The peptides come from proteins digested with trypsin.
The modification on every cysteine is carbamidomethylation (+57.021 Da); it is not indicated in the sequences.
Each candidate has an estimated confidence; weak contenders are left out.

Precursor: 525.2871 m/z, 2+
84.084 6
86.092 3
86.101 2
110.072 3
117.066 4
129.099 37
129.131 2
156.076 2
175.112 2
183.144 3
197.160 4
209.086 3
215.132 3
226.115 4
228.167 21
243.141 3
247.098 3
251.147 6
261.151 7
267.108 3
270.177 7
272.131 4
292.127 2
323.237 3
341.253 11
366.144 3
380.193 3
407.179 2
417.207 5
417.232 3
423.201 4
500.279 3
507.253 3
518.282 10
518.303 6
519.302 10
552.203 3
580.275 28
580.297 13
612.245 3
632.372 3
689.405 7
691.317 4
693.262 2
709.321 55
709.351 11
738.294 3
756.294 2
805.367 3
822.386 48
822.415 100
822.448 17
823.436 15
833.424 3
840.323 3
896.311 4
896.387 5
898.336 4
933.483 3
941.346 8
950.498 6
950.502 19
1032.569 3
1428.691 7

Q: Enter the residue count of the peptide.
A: Number of residues: 8.

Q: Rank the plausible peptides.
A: VKIEYQNR
Assignment confidence: near certain

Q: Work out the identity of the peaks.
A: y4 at 580.275; y5 at 709.321; y6 at 822.415; y7 at 950.502; b2 at 228.167; b3 at 341.253; y2-NH3 at 272.131; y5-H2O at 691.317; y6-NH3 at 805.367; y7-NH3 at 933.483; b3-H2O at 323.237; YQ internal at 292.127

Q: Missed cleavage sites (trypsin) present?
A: Uncut after K2; total 1.